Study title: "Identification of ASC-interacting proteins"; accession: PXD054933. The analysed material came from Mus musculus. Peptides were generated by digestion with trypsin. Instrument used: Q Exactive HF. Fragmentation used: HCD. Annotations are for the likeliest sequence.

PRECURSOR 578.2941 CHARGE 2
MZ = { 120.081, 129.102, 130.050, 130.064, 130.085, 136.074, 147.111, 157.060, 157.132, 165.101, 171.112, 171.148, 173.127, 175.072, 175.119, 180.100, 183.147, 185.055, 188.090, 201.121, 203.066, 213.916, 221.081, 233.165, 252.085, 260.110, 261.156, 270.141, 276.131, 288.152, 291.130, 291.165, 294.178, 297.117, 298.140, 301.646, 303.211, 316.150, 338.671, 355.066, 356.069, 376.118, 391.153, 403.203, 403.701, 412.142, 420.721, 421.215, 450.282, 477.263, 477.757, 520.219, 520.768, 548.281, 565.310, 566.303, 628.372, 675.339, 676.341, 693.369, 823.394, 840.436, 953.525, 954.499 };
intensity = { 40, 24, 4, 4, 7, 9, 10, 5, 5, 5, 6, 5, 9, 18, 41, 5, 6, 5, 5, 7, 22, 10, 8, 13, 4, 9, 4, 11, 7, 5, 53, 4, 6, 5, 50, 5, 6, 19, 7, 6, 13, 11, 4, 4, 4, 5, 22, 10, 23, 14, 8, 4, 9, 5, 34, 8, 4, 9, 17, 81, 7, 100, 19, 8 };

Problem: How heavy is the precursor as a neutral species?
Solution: In daltons, 1154.574, from (m/z − 1.00728) × 2.

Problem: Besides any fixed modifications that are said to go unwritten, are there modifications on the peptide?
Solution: No, nothing to report.

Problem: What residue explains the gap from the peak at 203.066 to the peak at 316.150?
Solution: The two peaks differ by 113.084; this matches leucine or isoleucine (L/I), residue mass 113.084.

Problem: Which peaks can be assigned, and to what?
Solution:
y1: 175.119
y2: 303.211
y3: 450.282
y4: 565.310
y5: 693.369
y6: 840.436
y6^2: 420.721
y7: 953.525
y7^2: 477.263
b2: 203.066
b3: 316.150
y4-NH3: 548.281
y5-NH3: 676.341
y5-NH3^2: 338.671
b2-H2O: 185.055
b3-H2O: 298.140
a2: 175.072
a3: 288.152
internal-SL-CO: 173.127
internal-SL: 201.121
imm(F): 120.081

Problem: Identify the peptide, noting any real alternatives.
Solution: DSLFQDFKR
ID confidence: confident